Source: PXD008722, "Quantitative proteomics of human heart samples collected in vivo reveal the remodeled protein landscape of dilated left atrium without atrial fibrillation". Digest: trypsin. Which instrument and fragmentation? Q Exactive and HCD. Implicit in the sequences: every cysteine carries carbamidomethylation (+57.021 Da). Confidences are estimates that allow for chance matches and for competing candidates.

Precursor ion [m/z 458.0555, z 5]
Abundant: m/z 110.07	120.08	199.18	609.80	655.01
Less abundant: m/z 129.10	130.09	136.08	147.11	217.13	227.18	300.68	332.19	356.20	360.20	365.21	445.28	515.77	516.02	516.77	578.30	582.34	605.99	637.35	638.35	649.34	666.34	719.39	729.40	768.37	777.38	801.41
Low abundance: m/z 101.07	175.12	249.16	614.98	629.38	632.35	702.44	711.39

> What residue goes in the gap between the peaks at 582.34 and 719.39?
They sit 137.05 apart, and that matches histidine (H) (residue mass 137.06).

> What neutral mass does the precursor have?
Result 2285.241 Da; calc: (m/z − 1.00728) × 5.

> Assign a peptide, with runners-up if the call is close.
IIPFNRLTIGEGQQHHLGGAK
Est. probability: 0.99

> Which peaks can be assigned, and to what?
147.11: y1 | 332.19: y4 | 445.28: y5 | 582.34: y6 | 719.39: y7 | 360.20: y7 2+ | 516.77: y10 2+ | 609.80: y12 2+ | 666.34: y13 2+ | 605.99: y17 3+ | 655.01: y18 3+ | 227.18: b2 | 129.10: y1-H2O | 130.09: y1-NH3 | 711.39: b13-H2O 2+ | 199.18: a2 | 729.40: internal PFNRLT | 101.07: imm Q | 110.07: imm H | 120.08: imm F

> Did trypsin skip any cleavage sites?
1, located after R6.

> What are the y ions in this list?
y1, y4, y5, y6, y7, y10, y12, y13, y17 and y18.